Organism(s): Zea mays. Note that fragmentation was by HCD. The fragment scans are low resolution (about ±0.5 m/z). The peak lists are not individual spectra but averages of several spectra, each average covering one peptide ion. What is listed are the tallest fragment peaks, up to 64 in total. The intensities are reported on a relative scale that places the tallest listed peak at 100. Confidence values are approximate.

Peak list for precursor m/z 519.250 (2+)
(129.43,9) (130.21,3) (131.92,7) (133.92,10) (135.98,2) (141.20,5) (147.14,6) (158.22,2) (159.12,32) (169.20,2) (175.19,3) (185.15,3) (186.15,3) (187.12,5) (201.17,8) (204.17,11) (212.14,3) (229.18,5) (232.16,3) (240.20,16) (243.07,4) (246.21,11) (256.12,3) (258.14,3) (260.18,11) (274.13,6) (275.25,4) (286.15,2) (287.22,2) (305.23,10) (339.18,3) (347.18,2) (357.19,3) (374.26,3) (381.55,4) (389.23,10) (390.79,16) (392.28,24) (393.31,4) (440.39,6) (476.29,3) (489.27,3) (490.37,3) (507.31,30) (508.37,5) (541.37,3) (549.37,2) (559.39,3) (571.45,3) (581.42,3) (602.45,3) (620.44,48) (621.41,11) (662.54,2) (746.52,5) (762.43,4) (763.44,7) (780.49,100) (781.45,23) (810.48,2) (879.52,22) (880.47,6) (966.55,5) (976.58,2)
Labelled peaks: {"147.14": "y1+ +K", "204.17": "y2+ +G", "305.23": "y3+ +T", "392.28": "y4+ +S", "507.31": "y5+ +D", "620.44": "y6+ +L", "780.49": "y7+ +C[Carbamidomethyl]", "390.79": "y7++", "879.52": "y8+ +V", "966.55": "y9+ +S", "159.12": "b2+ +AS", "258.14": "b3+ +V", "186.15": "y2-H2O+", "187.12": "y2-NH3+", "287.22": "y3-H2O+", "374.26": "y4-H2O+", "489.27": "y5-H2O+", "602.45": "y6-H2O+", "762.43": "y7-H2O+", "763.44": "y7-NH3+", "141.20": "b2-H2O+", "240.20": "b3-H2O+", "393.31": "y4+ 13C", "508.37": "y5+ 13C", "621.41": "y6+ 13C", "781.45": "y7+ 13C", "880.47": "y8+ 13C"}
Peptide matches: {"ASVC[Carbamidomethyl]LDSTGK": "firm, 99%"}
Calculated monoisotopic mass: 1036.4859 Da
Matched intensity: 72%